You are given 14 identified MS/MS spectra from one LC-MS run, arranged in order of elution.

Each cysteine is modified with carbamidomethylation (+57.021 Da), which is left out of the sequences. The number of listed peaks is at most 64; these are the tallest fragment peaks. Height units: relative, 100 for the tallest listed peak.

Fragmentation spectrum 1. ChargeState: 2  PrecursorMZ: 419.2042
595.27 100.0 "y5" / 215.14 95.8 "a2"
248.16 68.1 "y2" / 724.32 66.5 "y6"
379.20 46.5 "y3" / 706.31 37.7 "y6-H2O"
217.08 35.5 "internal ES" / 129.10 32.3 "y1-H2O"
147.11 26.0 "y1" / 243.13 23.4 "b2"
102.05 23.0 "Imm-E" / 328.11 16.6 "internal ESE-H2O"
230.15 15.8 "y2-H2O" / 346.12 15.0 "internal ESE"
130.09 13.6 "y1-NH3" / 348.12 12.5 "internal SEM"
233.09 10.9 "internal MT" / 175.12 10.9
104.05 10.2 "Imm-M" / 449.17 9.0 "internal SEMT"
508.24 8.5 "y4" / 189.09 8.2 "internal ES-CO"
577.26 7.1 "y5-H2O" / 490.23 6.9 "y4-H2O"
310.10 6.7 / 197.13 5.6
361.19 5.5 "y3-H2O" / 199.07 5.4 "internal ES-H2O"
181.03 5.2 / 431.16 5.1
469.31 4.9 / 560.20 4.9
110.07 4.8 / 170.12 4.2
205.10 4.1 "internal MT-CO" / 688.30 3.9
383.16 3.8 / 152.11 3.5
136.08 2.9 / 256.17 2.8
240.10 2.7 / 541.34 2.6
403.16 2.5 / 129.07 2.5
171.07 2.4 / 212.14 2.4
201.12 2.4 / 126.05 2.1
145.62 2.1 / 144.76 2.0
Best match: LESEMTK - confident, 99%
Calculated mass: 836.3950 Da; Mass error: -1.3 ppm; Bond coverage: 6 of 6; Precursor neutral mass: 836.394 Da

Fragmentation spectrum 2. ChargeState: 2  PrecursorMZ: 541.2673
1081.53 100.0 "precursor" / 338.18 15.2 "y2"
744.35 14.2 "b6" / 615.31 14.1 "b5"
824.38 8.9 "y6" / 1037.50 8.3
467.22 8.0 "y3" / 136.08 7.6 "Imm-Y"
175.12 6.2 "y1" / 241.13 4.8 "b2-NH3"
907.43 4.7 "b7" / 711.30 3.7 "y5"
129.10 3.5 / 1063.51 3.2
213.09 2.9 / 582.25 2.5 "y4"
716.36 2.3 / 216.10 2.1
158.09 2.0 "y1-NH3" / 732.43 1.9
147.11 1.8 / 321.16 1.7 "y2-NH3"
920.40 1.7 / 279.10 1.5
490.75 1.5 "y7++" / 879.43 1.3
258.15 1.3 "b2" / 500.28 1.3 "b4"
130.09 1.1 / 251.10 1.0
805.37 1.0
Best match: TRIEDEYR - confident, 99%
Calculated mass: 1080.5200 Da; Mass error: +0.1 ppm; Bond coverage: 7 of 7; Precursor neutral mass: 1080.520 Da

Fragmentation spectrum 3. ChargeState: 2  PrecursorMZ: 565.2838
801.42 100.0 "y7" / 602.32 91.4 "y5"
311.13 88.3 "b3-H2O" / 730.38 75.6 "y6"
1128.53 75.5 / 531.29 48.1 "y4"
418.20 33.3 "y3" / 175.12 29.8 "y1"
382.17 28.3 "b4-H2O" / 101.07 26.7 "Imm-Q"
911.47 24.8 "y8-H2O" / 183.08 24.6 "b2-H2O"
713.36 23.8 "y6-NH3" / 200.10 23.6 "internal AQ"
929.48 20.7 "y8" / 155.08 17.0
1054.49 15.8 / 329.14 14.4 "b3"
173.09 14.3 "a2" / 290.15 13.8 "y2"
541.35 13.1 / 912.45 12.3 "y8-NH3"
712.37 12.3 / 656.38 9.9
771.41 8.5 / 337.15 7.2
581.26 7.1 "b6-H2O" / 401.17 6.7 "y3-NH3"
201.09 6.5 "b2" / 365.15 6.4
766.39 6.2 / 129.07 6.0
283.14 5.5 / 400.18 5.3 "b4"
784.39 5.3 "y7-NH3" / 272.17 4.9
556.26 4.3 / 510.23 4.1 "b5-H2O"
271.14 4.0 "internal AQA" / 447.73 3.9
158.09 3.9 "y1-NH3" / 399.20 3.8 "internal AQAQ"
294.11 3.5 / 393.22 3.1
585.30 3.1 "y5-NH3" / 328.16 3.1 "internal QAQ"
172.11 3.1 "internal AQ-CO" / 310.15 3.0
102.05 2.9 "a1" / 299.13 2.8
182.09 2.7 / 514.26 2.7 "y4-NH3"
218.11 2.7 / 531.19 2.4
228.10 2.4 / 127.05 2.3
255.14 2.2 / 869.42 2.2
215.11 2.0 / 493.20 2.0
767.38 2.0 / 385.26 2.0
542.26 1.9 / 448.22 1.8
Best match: EAQAQALQDR - confident, 99%
Calculated mass: 1128.5523 Da; Mass error: +0.6 ppm; Bond coverage: 8 of 9; Precursor neutral mass: 1128.553 Da

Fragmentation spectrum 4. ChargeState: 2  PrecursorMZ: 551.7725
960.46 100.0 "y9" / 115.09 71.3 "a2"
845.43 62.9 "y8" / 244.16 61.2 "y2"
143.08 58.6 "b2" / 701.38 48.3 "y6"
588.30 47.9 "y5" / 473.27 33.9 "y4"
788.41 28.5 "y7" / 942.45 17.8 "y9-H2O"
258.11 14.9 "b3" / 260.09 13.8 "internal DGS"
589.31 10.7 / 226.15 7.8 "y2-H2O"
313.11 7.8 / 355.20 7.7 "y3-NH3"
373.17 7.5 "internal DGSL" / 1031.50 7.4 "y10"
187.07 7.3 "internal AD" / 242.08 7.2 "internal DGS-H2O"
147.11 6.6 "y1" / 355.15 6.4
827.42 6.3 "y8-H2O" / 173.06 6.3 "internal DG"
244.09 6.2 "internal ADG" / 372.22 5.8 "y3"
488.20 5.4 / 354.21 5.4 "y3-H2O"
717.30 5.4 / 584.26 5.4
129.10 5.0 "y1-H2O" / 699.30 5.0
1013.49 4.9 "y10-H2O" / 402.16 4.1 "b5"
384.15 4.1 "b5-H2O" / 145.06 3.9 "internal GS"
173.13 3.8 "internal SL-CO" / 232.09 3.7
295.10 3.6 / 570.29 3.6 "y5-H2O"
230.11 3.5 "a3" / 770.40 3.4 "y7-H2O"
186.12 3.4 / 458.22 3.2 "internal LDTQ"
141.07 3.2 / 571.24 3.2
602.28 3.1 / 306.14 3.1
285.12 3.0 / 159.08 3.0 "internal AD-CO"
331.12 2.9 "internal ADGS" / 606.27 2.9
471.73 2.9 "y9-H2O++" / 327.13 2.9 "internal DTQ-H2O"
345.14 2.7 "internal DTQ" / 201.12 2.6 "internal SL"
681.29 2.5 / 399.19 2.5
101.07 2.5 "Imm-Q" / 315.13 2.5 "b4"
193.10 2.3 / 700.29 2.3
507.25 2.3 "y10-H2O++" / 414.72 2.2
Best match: AADGSLDTQPK - confident, 99%
Calculated mass: 1101.5302 Da; Mass error: +0.2 ppm; Bond coverage: 10 of 10; Precursor neutral mass: 1101.530 Da

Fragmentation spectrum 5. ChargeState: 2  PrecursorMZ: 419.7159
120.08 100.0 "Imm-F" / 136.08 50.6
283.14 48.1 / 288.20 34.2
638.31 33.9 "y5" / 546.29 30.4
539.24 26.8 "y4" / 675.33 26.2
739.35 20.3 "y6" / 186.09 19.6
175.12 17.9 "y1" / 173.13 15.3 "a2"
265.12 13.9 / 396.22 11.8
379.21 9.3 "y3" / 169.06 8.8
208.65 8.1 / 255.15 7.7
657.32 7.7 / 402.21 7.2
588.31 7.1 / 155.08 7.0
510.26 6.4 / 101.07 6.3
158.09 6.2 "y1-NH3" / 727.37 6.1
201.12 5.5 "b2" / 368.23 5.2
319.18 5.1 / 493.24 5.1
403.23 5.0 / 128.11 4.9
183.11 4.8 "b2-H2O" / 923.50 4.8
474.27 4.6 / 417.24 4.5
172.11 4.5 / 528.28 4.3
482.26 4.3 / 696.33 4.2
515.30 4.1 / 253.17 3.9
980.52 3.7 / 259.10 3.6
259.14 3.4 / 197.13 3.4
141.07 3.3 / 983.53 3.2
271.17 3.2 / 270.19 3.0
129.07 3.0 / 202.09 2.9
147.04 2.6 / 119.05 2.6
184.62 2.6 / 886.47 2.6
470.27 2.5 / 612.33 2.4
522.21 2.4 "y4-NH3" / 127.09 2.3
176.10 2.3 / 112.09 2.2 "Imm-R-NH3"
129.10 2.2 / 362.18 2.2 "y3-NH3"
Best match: VTVCFGR - confident, 99%
Calculated mass: 837.4167 Da; Mass error: +0.6 ppm; Bond coverage: 5 of 6; Precursor neutral mass: 837.417 Da

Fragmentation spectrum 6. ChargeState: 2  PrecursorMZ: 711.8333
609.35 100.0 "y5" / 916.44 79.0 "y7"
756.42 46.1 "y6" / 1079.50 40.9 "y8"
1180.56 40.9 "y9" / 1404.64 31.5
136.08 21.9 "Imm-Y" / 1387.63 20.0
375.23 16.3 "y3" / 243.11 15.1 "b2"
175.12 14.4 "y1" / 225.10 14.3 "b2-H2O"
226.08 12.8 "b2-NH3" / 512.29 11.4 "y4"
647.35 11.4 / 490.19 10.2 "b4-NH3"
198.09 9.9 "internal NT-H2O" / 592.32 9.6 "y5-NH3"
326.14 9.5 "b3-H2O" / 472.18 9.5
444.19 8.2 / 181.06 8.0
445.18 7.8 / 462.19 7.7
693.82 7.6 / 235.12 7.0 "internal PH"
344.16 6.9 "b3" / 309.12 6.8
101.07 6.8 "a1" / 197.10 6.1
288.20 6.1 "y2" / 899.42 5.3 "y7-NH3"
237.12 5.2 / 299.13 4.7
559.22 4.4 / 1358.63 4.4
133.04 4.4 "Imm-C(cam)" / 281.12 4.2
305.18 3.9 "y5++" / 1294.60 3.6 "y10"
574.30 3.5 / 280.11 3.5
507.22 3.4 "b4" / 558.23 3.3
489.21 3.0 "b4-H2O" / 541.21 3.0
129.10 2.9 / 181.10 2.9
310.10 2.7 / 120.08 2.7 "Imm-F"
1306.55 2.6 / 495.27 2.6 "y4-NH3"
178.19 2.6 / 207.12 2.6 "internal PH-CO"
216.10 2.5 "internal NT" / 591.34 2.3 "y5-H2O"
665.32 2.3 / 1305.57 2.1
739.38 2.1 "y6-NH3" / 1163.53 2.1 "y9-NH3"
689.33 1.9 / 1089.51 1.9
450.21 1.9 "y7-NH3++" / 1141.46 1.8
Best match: QNTYCFPHSLR - confident, 99%
Calculated mass: 1421.6510 Da; Mass error: +0.7 ppm; Bond coverage: 10 of 10; Precursor neutral mass: 1421.652 Da

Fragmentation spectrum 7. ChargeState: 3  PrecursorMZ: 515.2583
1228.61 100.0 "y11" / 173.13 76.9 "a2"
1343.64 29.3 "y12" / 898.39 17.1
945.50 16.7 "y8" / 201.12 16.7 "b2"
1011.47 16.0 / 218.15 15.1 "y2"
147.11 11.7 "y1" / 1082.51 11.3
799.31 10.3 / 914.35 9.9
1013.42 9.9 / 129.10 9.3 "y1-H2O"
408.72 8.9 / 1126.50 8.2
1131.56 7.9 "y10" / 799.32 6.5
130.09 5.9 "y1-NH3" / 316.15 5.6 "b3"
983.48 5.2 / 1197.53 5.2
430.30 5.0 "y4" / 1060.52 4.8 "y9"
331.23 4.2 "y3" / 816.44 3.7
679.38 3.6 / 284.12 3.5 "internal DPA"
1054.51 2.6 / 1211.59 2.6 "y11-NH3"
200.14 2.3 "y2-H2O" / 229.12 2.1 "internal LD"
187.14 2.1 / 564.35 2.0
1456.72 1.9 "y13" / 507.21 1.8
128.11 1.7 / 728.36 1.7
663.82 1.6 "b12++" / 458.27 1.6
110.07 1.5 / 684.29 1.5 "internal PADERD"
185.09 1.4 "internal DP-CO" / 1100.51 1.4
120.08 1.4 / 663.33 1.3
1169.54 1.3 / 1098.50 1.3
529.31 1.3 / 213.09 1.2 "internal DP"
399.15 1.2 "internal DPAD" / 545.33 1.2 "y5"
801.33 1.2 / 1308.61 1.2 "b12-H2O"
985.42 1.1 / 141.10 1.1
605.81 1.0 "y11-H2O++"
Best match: SLDPADERDDVLAK - confident, 99%
Calculated mass: 1542.7526 Da; Mass error: +0.3 ppm; Bond coverage: 11 of 13; Precursor neutral mass: 1542.753 Da

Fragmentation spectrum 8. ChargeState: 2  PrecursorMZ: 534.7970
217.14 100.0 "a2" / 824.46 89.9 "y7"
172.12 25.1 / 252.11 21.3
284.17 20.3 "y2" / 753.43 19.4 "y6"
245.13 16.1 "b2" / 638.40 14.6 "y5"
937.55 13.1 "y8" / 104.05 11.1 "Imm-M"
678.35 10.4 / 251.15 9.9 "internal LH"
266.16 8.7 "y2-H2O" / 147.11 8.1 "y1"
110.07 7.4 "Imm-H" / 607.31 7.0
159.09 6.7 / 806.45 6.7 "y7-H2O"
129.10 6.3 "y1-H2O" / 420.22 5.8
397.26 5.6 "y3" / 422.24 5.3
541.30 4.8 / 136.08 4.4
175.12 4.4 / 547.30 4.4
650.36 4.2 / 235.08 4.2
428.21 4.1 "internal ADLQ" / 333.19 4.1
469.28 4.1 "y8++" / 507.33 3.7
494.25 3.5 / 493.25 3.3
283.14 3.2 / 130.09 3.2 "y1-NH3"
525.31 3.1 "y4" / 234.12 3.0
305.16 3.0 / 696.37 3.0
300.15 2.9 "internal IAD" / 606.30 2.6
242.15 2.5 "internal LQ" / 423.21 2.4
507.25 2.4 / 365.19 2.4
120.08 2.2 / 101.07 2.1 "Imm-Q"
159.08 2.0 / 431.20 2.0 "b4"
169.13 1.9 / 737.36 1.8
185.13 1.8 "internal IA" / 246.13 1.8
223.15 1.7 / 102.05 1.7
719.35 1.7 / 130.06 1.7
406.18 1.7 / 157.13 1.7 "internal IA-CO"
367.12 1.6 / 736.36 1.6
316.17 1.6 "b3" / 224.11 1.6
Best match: MIADLQLHK - confident, 99%
Calculated mass: 1067.5798 Da; Mass error: -0.3 ppm; Bond coverage: 8 of 8; Precursor neutral mass: 1067.579 Da

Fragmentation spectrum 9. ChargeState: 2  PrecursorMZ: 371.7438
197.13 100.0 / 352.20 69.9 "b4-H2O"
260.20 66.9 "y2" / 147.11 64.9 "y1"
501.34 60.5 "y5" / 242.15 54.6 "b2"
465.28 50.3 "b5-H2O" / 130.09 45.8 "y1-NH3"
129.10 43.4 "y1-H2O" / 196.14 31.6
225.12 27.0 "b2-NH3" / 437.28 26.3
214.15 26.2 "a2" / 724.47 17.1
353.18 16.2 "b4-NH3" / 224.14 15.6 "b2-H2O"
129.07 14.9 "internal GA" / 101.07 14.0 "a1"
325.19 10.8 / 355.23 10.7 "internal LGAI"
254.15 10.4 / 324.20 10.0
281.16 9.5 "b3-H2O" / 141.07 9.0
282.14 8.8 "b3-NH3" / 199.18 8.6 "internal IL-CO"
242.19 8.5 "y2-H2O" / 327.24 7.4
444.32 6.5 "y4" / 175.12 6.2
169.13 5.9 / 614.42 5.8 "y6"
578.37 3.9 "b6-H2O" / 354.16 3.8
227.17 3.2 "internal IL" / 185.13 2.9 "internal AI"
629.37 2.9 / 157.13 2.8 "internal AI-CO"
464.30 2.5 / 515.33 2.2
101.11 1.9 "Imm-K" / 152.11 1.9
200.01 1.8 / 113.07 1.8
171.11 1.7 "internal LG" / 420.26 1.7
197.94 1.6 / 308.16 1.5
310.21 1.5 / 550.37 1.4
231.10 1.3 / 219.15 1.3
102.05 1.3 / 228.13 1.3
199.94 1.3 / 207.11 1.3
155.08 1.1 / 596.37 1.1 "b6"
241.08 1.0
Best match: QLGAILK - confident, 99%
Calculated mass: 741.4749 Da; Mass error: -2.5 ppm; Bond coverage: 5 of 6; Precursor neutral mass: 741.473 Da

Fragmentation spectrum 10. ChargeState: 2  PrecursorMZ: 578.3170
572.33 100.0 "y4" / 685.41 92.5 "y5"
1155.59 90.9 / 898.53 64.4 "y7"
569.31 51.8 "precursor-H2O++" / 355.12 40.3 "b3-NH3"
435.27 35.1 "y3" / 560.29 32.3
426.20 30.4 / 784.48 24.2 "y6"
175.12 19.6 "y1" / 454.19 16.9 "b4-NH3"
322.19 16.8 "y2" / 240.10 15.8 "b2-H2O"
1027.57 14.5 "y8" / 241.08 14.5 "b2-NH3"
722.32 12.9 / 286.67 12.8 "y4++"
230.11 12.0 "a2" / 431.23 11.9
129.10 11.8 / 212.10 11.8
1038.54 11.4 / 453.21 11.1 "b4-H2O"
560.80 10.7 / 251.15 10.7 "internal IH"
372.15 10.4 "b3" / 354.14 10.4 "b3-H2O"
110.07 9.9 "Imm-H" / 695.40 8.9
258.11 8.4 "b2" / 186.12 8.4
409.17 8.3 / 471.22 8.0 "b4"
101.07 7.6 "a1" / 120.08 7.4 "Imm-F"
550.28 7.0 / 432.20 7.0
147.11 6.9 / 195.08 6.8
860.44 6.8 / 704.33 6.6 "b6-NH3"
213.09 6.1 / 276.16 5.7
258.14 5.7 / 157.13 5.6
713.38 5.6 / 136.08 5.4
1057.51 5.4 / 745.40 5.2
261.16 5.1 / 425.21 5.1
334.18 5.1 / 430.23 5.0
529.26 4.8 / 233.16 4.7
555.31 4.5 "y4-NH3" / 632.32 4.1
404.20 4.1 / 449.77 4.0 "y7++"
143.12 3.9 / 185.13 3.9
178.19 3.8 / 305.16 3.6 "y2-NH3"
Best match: QENVIHLFR - confident, 99%
Calculated mass: 1154.6196 Da; Mass error: -0.2 ppm; Bond coverage: 8 of 8; Precursor neutral mass: 1154.619 Da

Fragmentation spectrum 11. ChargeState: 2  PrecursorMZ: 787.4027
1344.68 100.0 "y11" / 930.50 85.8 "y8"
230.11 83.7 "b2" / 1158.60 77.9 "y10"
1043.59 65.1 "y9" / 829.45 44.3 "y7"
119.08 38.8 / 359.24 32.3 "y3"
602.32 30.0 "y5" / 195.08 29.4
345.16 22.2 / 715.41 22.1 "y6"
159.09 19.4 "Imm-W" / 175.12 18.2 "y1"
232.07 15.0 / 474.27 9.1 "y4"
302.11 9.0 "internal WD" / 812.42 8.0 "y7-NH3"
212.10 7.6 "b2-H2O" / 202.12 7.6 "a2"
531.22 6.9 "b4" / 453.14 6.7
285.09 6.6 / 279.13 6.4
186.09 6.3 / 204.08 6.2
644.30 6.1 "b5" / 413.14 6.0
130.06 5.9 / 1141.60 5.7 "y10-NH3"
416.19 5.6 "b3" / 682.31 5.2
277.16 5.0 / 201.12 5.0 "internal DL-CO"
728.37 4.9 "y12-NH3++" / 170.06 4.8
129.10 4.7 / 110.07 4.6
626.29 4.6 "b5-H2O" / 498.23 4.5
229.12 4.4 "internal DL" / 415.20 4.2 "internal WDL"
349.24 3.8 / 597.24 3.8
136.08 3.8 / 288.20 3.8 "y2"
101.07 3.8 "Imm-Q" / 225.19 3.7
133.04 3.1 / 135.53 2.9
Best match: TQWDLTNIQDAIR - confident, 99%
Calculated mass: 1572.7896 Da; Mass error: +0.8 ppm; Bond coverage: 11 of 12; Precursor neutral mass: 1572.791 Da

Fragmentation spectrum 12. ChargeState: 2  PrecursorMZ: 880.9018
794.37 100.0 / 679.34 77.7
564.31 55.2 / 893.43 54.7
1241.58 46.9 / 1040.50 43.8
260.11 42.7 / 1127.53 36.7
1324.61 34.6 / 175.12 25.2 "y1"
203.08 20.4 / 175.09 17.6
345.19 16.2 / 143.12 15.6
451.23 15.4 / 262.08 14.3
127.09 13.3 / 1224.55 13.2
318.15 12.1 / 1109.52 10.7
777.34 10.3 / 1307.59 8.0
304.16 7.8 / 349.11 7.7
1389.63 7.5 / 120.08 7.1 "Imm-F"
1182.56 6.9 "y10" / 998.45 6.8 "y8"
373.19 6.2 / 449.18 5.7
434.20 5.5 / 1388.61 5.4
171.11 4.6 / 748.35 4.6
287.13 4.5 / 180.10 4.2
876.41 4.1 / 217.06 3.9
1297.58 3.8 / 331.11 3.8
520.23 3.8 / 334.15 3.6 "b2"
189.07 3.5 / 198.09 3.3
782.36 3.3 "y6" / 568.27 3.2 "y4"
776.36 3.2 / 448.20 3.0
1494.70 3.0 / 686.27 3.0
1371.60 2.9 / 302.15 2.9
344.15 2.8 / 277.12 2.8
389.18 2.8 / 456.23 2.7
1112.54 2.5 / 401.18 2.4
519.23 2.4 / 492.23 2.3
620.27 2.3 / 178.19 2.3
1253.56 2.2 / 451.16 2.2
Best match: FWNMALTDVDETYR - fairly confident, 90%
Calculated mass: 1759.7876 Da; Mass error: +0.8 ppm; Bond coverage: 6 of 13; Precursor neutral mass: 1759.789 Da

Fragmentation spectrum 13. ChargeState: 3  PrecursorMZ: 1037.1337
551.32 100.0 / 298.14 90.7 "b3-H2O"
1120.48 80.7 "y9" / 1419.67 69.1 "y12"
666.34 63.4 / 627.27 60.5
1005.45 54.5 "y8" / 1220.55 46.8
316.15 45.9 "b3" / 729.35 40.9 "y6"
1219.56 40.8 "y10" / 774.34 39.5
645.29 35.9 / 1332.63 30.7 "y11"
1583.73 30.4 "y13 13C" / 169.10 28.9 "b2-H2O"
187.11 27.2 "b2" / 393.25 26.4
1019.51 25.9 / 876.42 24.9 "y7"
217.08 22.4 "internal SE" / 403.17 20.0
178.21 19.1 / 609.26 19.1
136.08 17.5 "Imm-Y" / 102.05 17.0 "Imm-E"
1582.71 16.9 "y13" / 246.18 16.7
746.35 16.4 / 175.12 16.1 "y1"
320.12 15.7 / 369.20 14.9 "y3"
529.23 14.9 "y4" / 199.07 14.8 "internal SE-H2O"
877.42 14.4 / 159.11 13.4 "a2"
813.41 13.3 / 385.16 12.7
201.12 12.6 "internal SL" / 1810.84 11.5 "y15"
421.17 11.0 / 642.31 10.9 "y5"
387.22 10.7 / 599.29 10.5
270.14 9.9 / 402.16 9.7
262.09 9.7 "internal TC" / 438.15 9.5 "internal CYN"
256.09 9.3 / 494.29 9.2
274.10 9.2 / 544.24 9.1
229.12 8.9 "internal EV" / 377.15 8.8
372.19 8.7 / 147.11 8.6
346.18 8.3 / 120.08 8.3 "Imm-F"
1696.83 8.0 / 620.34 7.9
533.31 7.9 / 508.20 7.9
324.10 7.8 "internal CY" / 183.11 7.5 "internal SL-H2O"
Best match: VSEVSSTCYNTADIYSLVDEFSLCGHR - confident, 99%
Calculated mass: 3108.3805 Da; Mass error: -0.4 ppm; Bond coverage: 15 of 26; Precursor neutral mass: 3108.379 Da

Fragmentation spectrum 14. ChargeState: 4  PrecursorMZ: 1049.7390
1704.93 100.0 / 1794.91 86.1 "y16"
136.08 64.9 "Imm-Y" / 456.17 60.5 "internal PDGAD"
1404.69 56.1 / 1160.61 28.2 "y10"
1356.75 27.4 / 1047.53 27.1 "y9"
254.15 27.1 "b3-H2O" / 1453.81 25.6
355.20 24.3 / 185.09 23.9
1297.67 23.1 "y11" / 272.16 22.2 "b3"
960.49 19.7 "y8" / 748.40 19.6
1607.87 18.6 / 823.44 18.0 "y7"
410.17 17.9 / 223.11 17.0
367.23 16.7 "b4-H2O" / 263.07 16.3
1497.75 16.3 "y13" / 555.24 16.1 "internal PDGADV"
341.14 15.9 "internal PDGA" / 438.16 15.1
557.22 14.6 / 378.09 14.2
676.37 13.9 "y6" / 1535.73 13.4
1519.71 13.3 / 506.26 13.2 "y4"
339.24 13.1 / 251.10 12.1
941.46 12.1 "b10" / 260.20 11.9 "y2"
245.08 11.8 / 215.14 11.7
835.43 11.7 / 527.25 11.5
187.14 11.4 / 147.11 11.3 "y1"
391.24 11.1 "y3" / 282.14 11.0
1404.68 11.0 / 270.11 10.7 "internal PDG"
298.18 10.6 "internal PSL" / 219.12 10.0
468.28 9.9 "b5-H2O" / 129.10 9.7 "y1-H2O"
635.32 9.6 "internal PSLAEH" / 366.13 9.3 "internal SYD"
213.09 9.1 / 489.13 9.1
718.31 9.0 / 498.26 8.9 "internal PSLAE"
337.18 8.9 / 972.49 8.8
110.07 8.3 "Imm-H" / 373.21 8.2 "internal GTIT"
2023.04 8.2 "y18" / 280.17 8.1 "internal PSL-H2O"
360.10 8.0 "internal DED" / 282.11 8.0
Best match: LGTITPDGADVYSYDEDDM[+15.9949]VLDPSLAEHLSHFGIDMLK - fairly confident, 90%
Calculated mass: 4194.9290 Da; Mass error: -0.5 ppm; Bond coverage: 15 of 37; Precursor neutral mass: 4194.927 Da

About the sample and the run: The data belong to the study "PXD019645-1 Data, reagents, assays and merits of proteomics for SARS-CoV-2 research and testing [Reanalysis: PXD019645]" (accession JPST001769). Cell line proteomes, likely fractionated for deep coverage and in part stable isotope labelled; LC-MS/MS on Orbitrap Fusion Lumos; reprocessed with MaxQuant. Peptides were generated by digestion with trypsin. Acquisition instrument: Orbitrap Fusion Lumos.